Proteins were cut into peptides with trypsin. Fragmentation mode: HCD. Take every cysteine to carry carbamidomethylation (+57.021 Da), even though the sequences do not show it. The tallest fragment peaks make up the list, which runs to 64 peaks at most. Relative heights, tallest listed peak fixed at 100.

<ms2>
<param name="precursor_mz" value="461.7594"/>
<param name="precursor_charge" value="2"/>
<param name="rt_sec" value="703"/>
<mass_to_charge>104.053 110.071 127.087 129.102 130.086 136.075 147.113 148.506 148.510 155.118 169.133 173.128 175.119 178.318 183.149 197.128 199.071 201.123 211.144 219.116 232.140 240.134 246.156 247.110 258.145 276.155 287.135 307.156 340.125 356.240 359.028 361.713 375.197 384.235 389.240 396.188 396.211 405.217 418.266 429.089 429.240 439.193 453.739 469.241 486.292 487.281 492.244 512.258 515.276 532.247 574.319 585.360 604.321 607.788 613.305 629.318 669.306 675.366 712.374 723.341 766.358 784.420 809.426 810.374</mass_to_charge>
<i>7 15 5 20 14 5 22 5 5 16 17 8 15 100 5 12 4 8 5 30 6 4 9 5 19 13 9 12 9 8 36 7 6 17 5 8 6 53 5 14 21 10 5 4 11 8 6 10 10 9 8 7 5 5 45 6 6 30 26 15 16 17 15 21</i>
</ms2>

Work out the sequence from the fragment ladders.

The 2+ precursor at m/z 461.7594 corresponds to a neutral mass of 921.504 Da.

y series (read from the C-terminus; start 19.018, water plus a proton):
y1 175.119: +156.101 = R
y2 246.156: +71.037 = A
y3 375.197: +129.041 = E
y4 512.258: +137.061 = H
y5 613.305: +101.047 = T
y6 712.374: +99.069 = V
y7 809.426: +97.052 = P
Intact peptide (MH+) less the final y ion: 113.09 = L/I

Sequence matched: IPVTHEAR (theoretical mass 921.503 Da). Caveat: nothing in these steps tells L from I.

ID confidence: 99%
Ions assigned: Imm-H (110.071) | y1 (175.119) | a2 (183.149) | b2 (211.144) | y2 (246.156) | y5++ (307.156) | y3 (375.197) | y7-H2O++ (396.211) | y7++ (405.217) | int(THEA) (439.193) | y4 (512.258) | y5 (613.305) | y6 (712.374) | y7 (809.426)